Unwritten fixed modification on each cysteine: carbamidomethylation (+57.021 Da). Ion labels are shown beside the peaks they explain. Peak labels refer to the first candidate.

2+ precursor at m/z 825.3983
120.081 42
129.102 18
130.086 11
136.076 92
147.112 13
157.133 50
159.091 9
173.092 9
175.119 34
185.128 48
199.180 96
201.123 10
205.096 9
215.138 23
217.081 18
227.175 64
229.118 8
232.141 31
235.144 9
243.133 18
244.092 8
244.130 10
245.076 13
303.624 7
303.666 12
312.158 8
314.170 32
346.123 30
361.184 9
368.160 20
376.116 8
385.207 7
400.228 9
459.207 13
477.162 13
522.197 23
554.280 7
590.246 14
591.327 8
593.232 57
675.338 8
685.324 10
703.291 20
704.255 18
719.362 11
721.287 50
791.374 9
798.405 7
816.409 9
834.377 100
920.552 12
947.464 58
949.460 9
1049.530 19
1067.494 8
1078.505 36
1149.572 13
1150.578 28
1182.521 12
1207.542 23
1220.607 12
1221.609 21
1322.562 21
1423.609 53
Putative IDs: not identified

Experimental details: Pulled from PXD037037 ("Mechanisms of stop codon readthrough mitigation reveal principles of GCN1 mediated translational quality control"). The study covers Caenorhabditis elegans and Homo sapiens. Enzymatic digestion was performed using trypsin. Acquisition: HCD on Q Exactive HF.